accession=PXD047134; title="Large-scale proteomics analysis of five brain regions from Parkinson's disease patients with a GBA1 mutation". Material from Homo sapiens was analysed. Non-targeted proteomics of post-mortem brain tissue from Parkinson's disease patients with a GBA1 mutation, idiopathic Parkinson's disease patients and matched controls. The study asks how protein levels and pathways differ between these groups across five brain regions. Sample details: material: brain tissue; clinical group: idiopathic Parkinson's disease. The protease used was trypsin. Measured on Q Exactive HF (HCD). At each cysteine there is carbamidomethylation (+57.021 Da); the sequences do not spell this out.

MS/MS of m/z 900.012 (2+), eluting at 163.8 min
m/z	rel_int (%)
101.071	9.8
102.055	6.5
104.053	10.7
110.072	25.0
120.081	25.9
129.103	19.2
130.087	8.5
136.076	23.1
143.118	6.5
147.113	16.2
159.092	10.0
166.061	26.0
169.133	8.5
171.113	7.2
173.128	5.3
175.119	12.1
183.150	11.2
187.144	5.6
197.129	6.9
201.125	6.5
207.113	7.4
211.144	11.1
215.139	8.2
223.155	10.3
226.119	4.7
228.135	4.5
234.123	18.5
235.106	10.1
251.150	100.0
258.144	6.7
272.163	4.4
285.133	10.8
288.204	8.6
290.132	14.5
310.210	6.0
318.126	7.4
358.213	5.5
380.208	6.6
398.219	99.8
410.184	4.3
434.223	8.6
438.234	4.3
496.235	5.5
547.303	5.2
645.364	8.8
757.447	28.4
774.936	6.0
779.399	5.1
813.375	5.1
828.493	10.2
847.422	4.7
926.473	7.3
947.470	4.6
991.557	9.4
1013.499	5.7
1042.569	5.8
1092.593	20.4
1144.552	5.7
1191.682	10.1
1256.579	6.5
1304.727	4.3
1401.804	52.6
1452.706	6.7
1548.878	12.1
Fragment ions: 147.113 = y1+ +K, 434.223 = y4+ +SAE, 547.303 = y5+ +I, 757.447 = y7+ +PI, 828.493 = y8+ +A, 991.557 = y9+ +Y, 1092.593 = y10+ +T, 1191.682 = y11+ +V, 1304.727 = y12+ +L, 1401.804 = y13+ +P, 1548.878 = y14+ +F, 774.936 = y14++, 251.150 = b2+ +IH, 398.219 = b3+ +F, 1042.569 = b9+, 129.103 = y1-H2O+, 130.087 = y1-NH3+, 258.144 = y2-H2O+, 380.208 = b3-H2O+, 223.155 = a2+, 173.128 = internal-VT-CO, 183.150 = internal-PL-CO, 201.125 = internal-VT, 207.113 = internal-YA-CO, 211.144 = internal-PL, 235.106 = internal-YA, 285.133 = internal-HF, 310.210 = internal-PLV, 358.213 = internal-FPL, 645.364 = internal-PLVTYA, 102.055 = immonium E, 110.072 = immonium H, 120.081 = immonium F, 136.076 = immonium Y
Sequences that fit:
1. IHFPLVTYAPIISAEK (confidence 0.99)
Modifications: none
Chemical formula: C87H135N19O22
Explained intensity: 72%
Cleavages seen: 11 of 15
Protein match: Tubulin alpha-8 chain (TUBA8, Q9NY65)
Taxon: Homo sapiens
Precursor neutral mass: 1798.009 Da
Order not shown by the fragments: I1-H2, P10-I11, S13-E15